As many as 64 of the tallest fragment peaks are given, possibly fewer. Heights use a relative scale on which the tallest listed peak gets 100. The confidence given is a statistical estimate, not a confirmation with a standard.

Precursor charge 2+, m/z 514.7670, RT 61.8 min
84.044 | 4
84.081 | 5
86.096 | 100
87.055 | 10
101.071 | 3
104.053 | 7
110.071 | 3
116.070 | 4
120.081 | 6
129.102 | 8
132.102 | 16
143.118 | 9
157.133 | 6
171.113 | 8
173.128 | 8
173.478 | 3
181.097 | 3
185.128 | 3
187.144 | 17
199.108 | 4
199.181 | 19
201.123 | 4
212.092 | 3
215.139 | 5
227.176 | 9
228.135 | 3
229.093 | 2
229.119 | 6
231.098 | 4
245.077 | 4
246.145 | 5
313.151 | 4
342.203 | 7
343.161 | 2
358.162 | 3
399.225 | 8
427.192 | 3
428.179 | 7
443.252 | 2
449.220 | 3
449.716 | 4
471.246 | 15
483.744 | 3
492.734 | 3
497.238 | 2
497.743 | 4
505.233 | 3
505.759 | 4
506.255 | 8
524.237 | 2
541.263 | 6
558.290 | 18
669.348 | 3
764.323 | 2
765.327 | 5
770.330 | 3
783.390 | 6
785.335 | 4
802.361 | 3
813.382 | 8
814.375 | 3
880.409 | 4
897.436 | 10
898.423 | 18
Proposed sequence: ILDEPTNNL
Assignment confidence: high, 99%
Calculated monoisotopic mass: 1027.5186 Da; Cleavages seen: 6 of 8; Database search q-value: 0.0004; From protein: ATP-binding cassette sub-family F member 1 (ABCF1, Q8NE71); Position in protein: 765-773; Order not fixed by the main ion series: P5-T6
Assigned peaks:
84.044 | 4 imm. E-18
84.081 | 5 none
86.096 | 100 imm. L/I
87.055 | 10 imm. N
101.071 | 3 none
104.053 | 7 none
110.071 | 3 none
116.070 | 4 none
120.081 | 6 none
129.102 | 8 none
132.102 | 16 y1
143.118 | 9 none
157.133 | 6 none
171.113 | 8 int PT-28
173.128 | 8 none
173.478 | 3 none
181.097 | 3 int PT-18
185.128 | 3 none
187.144 | 17 none
199.108 | 4 int PT
199.181 | 19 a2
201.123 | 4 none
212.092 | 3 none
215.139 | 5 none
227.176 | 9 b2
228.135 | 3 y2-18
229.093 | 2 int NN
229.119 | 6 y2-17
231.098 | 4 none
245.077 | 4 int DE
246.145 | 5 y2
313.151 | 4 int PTN
342.203 | 7 b3
343.161 | 2 y3-17
358.162 | 3 int LDE
399.225 | 8 none
427.192 | 3 int PTNN
428.179 | 7 none
443.252 | 2 a4
449.220 | 3 none
449.716 | 4 none
471.246 | 15 b4
483.744 | 3 none
492.734 | 3 none
497.238 | 2 none
497.743 | 4 none
505.233 | 3 none
505.759 | 4 parent-18^2
506.255 | 8 parent-17^2
524.237 | 2 none
541.263 | 6 y5-17
558.290 | 18 y5
669.348 | 3 b6
764.323 | 2 none
765.327 | 5 none
770.330 | 3 none
783.390 | 6 b7
785.335 | 4 y7-17
802.361 | 3 y7
813.382 | 8 none
814.375 | 3 none
880.409 | 4 b8-17
897.436 | 10 b8
898.423 | 18 y8-17

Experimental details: Organism: Homo sapiens. Sample conditions: run type: fraction series; strain: SK-N-MC expressing HLA-A*02:01; material: cells; health: Ewing sarcoma; treatment: interferon gamma; dose: 100 IU/mL; time: 24 h; extract: HLA class I peptides (bb7.2 immunoprecipitation); fraction: 7. Measurement was carried out with no protease digestion. Instrument and fragmentation method: Orbitrap Fusion, HCD.